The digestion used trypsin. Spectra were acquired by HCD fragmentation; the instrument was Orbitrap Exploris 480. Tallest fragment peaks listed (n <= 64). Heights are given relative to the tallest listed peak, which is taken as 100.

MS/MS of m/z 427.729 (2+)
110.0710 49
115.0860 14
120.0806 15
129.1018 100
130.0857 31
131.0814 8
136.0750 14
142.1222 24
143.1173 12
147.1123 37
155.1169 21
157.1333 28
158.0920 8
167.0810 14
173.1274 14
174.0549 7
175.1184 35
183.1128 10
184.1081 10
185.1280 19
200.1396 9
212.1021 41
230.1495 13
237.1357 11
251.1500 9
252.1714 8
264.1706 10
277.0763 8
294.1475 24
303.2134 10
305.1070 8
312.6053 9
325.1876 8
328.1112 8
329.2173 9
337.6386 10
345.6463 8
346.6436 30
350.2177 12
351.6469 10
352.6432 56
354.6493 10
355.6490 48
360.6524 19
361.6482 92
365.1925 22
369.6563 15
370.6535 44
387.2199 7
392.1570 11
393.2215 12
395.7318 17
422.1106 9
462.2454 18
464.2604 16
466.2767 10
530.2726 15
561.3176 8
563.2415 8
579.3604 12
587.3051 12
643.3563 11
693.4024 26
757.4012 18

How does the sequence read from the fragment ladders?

The precursor sits at m/z 427.729 with charge 2+, so the neutral mass is 853.443 Da.

From a start of water plus a proton (19.018), the y ions read from the C-terminal end:
y1 147.1123: +128.0945 = K
y2 294.1475: +147.0352 = M(+15.99)
y3 393.2215: +99.0740 = V
y4 530.2726: +137.0511 = H
y5 643.3563: +113.0837 = L/I
y6 757.4012: +114.0449 = N
What remains between the final y ion and the whole peptide (MH+)? 97.05 = P

From a start of one proton (1.007), the b ions read from the N-terminal end:
b2 212.1021: +211.0948 = a gap (could be N + P, in either order)
b3 325.1876: +113.0855 = L/I
b4 462.2454: +137.0578 = H
b5 561.3176: +99.0722 = V
End of the b ladder to MH+ - H2O: 275.12 = a gap (could be F + Q, or K + M(+15.99), in either order)

The spectrum is assigned to PNLHVM[Oxidation]K, calculated mass 853.448 Da. Telling L from I takes more than these masses.

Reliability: 99%
Peak annotations: 147.1123 -> y1, 294.1475 -> y2, 393.2215 -> y3, 530.2726 -> y4, 643.3563 -> y5, 757.4012 -> y6, 212.1021 -> b2, 325.1876 -> b3, 462.2454 -> b4, 561.3176 -> b5, 129.1018 -> y1-H2O, 130.0857 -> y1-NH3, 230.1495 -> y2-CH4SO, 329.2173 -> y3-CH4SO, 466.2767 -> y4-CH4SO, 579.3604 -> y5-CH4SO, 693.4024 -> y6-CH4SO, 184.1081 -> a2, 395.7318 -> p-CH4SO^2, 350.2177 -> internal-LHV, 365.1925 -> internal-NLH, 464.2604 -> internal-NLHV, 110.0710 -> immonium H